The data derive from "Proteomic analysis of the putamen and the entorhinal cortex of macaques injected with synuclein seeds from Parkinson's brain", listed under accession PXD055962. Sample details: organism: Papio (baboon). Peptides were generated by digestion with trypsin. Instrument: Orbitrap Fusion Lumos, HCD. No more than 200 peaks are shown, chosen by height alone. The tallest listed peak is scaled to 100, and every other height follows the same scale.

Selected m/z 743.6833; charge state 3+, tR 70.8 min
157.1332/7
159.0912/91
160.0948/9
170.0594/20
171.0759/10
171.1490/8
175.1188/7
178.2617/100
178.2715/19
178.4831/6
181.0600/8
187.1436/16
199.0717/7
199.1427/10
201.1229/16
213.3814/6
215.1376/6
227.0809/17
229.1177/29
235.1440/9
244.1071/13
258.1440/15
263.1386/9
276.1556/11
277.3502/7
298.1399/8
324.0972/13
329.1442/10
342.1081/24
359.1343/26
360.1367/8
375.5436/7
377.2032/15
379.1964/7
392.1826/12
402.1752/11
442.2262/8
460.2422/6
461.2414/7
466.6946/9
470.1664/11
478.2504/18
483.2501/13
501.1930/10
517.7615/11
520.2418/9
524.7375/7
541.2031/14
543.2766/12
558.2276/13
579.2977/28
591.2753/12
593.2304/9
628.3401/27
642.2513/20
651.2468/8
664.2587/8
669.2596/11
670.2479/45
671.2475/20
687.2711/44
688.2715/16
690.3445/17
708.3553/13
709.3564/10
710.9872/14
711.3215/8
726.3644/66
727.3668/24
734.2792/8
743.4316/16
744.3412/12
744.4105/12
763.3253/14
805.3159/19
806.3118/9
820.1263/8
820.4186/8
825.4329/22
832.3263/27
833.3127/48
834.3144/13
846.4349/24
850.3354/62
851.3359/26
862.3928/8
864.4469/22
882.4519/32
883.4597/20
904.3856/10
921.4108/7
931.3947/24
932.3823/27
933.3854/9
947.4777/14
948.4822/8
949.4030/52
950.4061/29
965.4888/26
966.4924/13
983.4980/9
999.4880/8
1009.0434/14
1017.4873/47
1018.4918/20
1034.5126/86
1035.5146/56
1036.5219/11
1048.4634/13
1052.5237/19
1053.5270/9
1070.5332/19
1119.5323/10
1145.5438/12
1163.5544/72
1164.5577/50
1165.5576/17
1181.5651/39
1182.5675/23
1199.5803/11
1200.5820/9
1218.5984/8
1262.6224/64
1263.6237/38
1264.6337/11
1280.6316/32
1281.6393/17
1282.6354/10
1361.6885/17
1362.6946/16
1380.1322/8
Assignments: none made
Ranked matches: unassigned
Measured neutral mass: 2228.028 Da